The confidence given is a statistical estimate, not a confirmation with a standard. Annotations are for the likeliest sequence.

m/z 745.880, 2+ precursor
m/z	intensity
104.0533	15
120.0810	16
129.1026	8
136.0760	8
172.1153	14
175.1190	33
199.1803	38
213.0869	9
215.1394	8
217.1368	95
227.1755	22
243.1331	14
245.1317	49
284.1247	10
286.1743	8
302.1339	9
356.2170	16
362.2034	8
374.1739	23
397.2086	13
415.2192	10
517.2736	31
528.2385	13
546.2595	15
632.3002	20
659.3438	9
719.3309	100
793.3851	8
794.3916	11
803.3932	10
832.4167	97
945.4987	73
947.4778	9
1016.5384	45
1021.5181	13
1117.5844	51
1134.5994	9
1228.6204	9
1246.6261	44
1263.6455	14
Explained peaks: 104.05 M immonium; 175.12 y1; 199.18 internal-LL-28; 215.14 internal-LE-28; 217.14 a2; 227.18 internal-LL; 243.13 internal-LE; 245.13 b2; 284.12 internal-ETA-18; 286.17 internal-TAL; 302.13 internal-ETA; 374.17 b3; 415.22 internal-LETA; 517.27 y4; 546.26 b5; 632.30 y5; 659.34 b6; 719.33 y6; 832.42 y7; 945.50 y8; 1016.54 y9; 1117.58 y10; 1228.62 y11-18; 1246.63 y11
ID: MLETALLSDLNDR [almost certain, 99%]
Explained intensity: 82%
Bonds covered: 9 of 12
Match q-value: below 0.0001
Order not fixed by the main ion series: M1-L2, L10-D12

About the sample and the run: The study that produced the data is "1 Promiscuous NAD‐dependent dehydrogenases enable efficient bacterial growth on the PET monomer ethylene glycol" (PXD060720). The sample was prepared from Paracoccus denitrificans SD1. The sample: material: cells. Digested with trypsin. The mass spectrometer used was Orbitrap Exploris 480, with HCD as the fragmentation method.